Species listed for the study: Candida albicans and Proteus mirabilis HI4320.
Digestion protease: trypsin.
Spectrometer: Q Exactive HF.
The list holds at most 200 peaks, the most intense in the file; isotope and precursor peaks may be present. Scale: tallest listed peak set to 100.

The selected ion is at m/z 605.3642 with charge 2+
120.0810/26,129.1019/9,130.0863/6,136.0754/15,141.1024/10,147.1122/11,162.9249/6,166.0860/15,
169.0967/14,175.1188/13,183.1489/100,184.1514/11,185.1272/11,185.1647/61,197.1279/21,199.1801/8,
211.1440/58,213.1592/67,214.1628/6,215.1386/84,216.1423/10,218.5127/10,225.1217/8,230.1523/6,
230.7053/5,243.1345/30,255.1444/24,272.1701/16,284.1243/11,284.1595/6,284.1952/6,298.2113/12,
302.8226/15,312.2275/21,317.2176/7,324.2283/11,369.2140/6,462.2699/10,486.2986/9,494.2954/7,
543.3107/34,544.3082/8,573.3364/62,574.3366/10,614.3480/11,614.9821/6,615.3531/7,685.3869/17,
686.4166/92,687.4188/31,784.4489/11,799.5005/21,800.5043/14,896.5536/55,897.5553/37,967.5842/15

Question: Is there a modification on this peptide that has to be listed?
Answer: Nope.

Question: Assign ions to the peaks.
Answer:
175.1188 y1
215.1386 a2
216.1423 a2 iso1
225.1217 b2-H2O
243.1345 b2
255.1444 y2-NH3
272.1701 y2
324.2283 int. PII
486.2986 y4
573.3364 y5
574.3366 y5 iso1
686.4166 y6
687.4188 y6 iso1
799.5005 y7
800.5043 y7 iso1
896.5536 y8
897.5553 y8 iso1
967.5842 y9

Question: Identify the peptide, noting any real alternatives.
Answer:
1. ELAPIISTLPR (99%)
Further peaks fit a co-eluting peptide: VLVLVAAPEGIK (2+), giving y1 147.1122, b2 213.1592, b3 312.2275, y3 317.2176, y5 543.3107, y6 614.3480, y7 685.3869, y8 784.4489